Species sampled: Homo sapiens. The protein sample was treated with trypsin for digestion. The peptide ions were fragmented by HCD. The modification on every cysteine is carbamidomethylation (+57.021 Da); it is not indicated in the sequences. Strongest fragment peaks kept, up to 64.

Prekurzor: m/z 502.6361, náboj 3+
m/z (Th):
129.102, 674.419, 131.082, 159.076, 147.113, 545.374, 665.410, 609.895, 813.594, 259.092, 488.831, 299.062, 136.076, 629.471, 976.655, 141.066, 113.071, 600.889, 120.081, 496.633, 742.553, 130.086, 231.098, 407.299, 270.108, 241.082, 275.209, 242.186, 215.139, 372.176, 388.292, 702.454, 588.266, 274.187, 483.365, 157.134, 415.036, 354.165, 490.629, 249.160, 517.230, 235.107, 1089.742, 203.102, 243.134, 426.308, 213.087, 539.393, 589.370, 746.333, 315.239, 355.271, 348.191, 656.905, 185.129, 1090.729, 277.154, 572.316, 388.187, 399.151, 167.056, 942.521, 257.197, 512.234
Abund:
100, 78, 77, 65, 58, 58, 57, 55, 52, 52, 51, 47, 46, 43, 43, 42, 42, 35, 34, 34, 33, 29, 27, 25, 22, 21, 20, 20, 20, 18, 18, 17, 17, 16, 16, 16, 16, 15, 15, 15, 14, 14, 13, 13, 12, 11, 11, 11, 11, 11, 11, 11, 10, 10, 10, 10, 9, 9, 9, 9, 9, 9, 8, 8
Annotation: 147.113 -> y1 | 275.209 -> y2 | 388.292 -> y3 | 629.471 -> y5 | 315.239 -> y5(2+) | 742.553 -> y6 | 813.594 -> y7 | 407.299 -> y7(2+) | 976.655 -> y8 | 488.831 -> y8(2+) | 1089.742 -> y9 | 545.374 -> y9(2+) | 609.895 -> y10(2+) | 674.419 -> y11(2+) | 159.076 -> b2 | 129.102 -> y1-H2O | 130.086 -> y1-NH3 | 257.197 -> y2-H2O | 483.365 -> y4-H2O | 600.889 -> y10-H2O(2+) | 665.410 -> y11-H2O(2+) | 141.066 -> b2-H2O | 270.108 -> b3-H2O | 399.151 -> b4-H2O | 512.234 -> b5-H2O | 746.333 -> b7-H2O | 131.082 -> a2 | 496.633 -> precursor-H2O(3+) | 157.134 -> internal AI-CO | 185.129 -> internal AI | 203.102 -> internal TE-CO | 213.087 -> internal TE-H2O | 215.139 -> internal EL-CO | 231.098 -> internal TE | 235.107 -> internal YA | 241.082 -> internal EE-H2O | 242.186 -> internal IK | 243.134 -> internal EL | 249.160 -> internal LY-CO | 259.092 -> internal EE | 277.154 -> internal LY | 348.191 -> internal LYA | 354.165 -> internal EEL-H2O | 355.271 -> internal IKI | 372.176 -> internal EEL | 426.308 -> internal AIKI | 136.076 -> imm Y
Assignment: GTEELYAIKILKK
Posterior probability: 99%
Other candidates: none in contention
Modified residues: none; Calculated monoisotopic mass: 1504.8865 Da; Mass error: -0.0 ppm; Cleavages seen: 10 of 12; Source protein: Protein kinase C alpha type (PRKCA, P17252); Location: 360-372; Species: Homo sapiens; Precursor neutral mass: 1504.886 Da; Order not shown by the fragments: G1-T2, K9-I10